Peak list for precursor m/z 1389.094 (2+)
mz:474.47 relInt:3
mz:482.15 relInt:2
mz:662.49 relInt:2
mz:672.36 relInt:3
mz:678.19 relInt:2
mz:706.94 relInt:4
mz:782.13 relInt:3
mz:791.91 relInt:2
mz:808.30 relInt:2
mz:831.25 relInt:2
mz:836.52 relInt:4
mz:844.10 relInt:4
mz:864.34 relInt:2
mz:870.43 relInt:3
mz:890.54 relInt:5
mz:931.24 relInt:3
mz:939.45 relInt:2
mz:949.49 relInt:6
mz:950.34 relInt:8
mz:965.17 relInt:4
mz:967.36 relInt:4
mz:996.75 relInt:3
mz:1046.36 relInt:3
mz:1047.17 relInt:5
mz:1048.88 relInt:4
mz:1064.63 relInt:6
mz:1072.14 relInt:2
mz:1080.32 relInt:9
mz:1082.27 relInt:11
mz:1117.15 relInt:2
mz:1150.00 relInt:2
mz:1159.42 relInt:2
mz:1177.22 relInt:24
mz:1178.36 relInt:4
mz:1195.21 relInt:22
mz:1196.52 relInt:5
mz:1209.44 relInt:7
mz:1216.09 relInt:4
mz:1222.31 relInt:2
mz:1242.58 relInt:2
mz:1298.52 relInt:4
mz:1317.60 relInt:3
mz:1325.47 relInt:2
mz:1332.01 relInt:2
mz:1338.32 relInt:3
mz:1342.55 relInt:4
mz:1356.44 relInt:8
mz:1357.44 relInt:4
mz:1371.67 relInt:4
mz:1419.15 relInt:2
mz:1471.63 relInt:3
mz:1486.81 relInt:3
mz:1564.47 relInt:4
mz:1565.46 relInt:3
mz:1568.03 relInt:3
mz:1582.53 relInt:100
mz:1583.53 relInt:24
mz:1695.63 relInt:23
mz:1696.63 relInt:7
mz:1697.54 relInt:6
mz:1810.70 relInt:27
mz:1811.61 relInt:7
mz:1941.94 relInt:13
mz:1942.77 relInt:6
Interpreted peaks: y12 at 1582.53; y14 at 1810.70; b11-H2O at 1177.22; y12 M+1 at 1583.53; y13 at 1695.63; b11 or y19^2 at 1195.21; y15 at 1941.94; b10 at 1082.27; y8 at 1080.32; y10 at 1356.44; y14 M+1 at 1811.61; y9 at 1209.44; y13 M+1 at 1696.63; y15 M+1 at 1942.77; y12-H2O at 1564.47; b11-H2O M+1 at 1178.36; b9 at 967.36; y10 M+1 at 1357.44; y7 at 965.17; y12^2 at 791.91; a8 at 808.30; b6 at 678.19
Best hit: TSEAEC[Carbamidomethyl]SAMDLPEFEDEENWLFK 0.99
Molecular formula: C120H173N27O45S2 | Calculated monoisotopic mass: 2776.1520 Da | Matched intensity: 69% | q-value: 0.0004 | Protein match: Testis-specific protein TSX (Tsx, P70675) | Measured neutral mass: 2776.173 Da

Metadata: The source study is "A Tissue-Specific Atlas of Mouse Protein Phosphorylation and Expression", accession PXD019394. The specimen is from Mus musculus. Sample details: run type: fraction series; material: testis; extract: phosphopeptides, SCX-IMAC enrichment; fraction: 6. Digestion: trypsin. Instrument = LTQ Orbitrap; fragmentation = CID. Fragment m/z values are accurate only to about 0.5.